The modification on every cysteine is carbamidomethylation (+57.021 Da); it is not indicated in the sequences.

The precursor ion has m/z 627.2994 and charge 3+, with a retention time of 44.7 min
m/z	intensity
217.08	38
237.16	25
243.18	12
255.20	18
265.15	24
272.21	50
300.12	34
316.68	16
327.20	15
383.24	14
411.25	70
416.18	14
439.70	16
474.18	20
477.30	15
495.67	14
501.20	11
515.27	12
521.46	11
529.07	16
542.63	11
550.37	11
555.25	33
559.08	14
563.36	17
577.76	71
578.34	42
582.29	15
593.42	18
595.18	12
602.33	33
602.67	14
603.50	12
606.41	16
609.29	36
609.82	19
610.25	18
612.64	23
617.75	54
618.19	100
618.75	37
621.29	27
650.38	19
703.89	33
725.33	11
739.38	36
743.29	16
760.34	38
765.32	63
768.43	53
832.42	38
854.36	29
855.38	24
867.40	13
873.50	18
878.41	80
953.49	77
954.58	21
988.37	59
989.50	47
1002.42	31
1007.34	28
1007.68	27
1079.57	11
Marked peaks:
ion	m/z
y5	650.38
y6	765.32
y6^2	383.24
y7	878.41
y7^2	439.70
y8	1007.34
y10^2	618.19
y12^2	703.89
y13^2	768.43
y14^2	832.42
y14^3	555.25
b2	217.08
b4	474.18
b7	760.34
b8	873.50
b9	1002.42
b15^2	867.40
b3-H2O	327.20
b7-NH3	743.29
parent-H2O^3	621.29
Best match: TDKETANIELDEDMKK, probability 99%
Modified residues: none
Formula: C77H130N20O32S
Explained intensity: 37%
Cleavages seen: 10 of 15
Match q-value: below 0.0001
Protein match: YABBY protein C-terminal domain-containing protein (AB1Y20_002657, A0AB34J975)
Organism: Prymnesium parvum
Neutral mass: 1878.876 Da

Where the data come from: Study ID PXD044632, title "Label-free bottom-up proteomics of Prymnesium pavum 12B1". The sample under study is from Prymnesium parvum. The sample: strain: 12B1; material: lyophilized cell pellet; extract: tryptic peptides (urea/SDS lysate). The proteins had been digested by trypsin. Recorded with CID fragmentation (instrument: Orbitrap Fusion). Fragment m/z values are accurate only to about 0.5.